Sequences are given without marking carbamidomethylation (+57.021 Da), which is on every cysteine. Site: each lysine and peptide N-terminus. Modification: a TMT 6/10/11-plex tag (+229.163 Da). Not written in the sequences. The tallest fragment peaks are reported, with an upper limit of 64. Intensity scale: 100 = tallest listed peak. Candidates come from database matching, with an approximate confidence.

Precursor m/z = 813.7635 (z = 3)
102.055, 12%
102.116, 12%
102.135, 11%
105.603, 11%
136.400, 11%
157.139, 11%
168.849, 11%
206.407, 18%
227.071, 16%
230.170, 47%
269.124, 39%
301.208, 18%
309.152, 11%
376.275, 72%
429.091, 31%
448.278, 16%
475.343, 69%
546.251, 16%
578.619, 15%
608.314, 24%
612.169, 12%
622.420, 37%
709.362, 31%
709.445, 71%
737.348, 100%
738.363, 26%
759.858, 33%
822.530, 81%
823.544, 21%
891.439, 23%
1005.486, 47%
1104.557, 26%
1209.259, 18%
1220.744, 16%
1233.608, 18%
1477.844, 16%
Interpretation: AFCEPGNVENNGVLSFVK (prob. 99%)
Mods: only the fixed ones; Molecular formula: C103[13C]8H173N25[15N]2O32S; Share of listed intensity explained: 63%; Bond coverage: 11 of 17; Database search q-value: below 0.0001; Protein: Tyrosine--tRNA ligase, cytoplasmic (Yars1, Q4KM49); Protein's organism: Rattus norvegicus; Residues the ladder does not order: P5-G6, V8-V13
Fragment assignments: 102.055 -> E immonium, 230.170 -> intact tag, 269.124 -> int. PGN, 301.208 -> b1, 376.275 -> y1, 448.278 -> b2, 475.343 -> y2, 608.314 -> b3, 622.420 -> y3, 709.445 -> y4, 737.348 -> b4, 822.530 -> y5, 891.439 -> b6, 1005.486 -> b7

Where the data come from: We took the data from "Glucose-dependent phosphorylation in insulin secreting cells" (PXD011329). This sample is of Rattus norvegicus origin. Conditions of this sample: strain: INS-1E; material: cell lysate; medium: Krebs-Ringer bicarbonate HEPES buffer; multiplexed conditions: high glucose 16.7 mM and low glucose 2.5 mM at 5, 30 and 60 min. Enzyme: trypsin. Acquired on LTQ Orbitrap Elite.